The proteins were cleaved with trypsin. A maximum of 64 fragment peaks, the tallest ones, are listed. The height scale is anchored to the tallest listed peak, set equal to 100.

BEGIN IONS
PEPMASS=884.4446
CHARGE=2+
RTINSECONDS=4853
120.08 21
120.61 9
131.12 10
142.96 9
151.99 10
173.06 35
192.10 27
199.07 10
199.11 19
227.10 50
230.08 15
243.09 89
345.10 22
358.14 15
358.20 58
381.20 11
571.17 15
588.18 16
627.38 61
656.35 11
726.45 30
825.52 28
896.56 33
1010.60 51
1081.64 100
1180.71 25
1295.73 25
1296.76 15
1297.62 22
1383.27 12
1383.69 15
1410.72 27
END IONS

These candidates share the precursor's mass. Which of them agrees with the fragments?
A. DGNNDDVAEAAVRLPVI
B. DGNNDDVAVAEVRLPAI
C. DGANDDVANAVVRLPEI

Answer: C
Tally of matched b and y ions: 1 for A, 1 for B and 14 for C.

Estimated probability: 99%
Fragment matches: 358.20 is y3 +PEI | 627.38 is y5 +RL | 726.45 is y6 +V | 825.52 is y7 +V | 896.56 is y8 +A | 1010.60 is y9 +N | 1081.64 is y10 +A | 1180.71 is y11 +V | 1295.73 is y12 +D | 173.06 is b2 +DG | 358.14 is b4 +AN | 588.18 is b6 +DD | 1297.62 is b13 | 1410.72 is b14 +L | 571.17 is b6-NH3 | 199.11 is int(PE-CO) | 227.10 is int(PE) | 230.08 is int(ND) | 345.10 is int(NDD)